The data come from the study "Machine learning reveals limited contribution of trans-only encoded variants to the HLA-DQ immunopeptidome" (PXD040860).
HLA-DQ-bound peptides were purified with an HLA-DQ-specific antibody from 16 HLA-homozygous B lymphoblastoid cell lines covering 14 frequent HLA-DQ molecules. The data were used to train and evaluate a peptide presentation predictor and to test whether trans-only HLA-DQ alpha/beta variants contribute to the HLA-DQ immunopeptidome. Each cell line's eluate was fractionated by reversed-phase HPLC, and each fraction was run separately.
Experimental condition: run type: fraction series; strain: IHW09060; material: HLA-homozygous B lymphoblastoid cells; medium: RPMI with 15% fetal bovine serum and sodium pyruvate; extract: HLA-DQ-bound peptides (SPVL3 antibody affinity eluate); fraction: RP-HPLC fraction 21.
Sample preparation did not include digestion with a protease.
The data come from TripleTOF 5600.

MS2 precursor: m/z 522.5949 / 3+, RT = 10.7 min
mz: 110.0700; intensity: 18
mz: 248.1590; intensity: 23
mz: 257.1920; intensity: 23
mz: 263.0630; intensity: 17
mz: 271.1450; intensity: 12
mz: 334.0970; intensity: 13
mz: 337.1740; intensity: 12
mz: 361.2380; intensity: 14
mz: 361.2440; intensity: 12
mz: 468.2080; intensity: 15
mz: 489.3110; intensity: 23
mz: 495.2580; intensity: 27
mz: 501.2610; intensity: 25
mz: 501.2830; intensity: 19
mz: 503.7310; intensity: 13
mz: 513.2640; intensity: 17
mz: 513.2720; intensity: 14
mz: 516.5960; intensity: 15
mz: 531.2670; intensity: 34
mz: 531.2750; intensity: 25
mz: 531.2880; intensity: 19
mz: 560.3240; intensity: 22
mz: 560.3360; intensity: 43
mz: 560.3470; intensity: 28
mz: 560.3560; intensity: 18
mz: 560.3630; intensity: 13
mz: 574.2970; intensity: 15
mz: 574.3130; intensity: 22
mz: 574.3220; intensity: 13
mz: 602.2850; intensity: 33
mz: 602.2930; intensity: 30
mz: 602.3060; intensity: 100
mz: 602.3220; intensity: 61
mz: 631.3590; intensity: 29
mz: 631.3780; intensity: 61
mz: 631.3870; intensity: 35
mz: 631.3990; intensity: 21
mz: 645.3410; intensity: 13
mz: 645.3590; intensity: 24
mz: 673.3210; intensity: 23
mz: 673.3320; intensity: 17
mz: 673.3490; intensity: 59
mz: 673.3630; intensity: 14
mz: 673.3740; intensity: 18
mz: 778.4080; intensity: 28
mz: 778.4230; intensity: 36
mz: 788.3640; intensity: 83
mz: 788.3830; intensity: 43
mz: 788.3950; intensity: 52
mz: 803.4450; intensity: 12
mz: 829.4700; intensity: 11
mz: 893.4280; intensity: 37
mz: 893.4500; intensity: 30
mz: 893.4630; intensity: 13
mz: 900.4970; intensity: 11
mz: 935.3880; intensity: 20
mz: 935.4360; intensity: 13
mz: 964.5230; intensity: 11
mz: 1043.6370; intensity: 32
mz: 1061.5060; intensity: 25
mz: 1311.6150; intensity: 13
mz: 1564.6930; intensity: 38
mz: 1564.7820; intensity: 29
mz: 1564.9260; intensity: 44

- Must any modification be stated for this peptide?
  Yes - oxidation on M8.

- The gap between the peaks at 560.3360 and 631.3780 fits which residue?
  The spacing of 71.0420 matches alanine (A), whose residue mass is 71.0371.

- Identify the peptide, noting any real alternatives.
  RSWTAADM[Oxidation]AAQITK
P(correct): 99%

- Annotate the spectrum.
  248.1590 → y(2)
361.2440 → y(3)
489.3110 → y(4)
560.3360 → y(5)
631.3780 → y(6)
778.4080 → y(7)
893.4500 → y(8)
531.2670 → b(4)
602.3060 → b(5)
673.3490 → b(6)
337.1740 → b(6) 2+
788.3640 → b(7)
935.3880 → b(8)
468.2080 → b(8) 2+
503.7310 → b(9) 2+
513.2640 → b(4)-H2O
574.3130 → a(5)
645.3410 → a(6)
501.2610 → precursor-CH4SO 3+
516.5960 → precursor-H2O 3+
271.1450 → internal AAQ

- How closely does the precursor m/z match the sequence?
  Using the theoretical m/z of 522.5962, one obtains an error of -2.5 ppm.

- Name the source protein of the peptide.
  HLA class I histocompatibility antigen, A alpha chain (HLA-A, P04439), residues 155 to 168 (not unique: other genes encoding it, 1).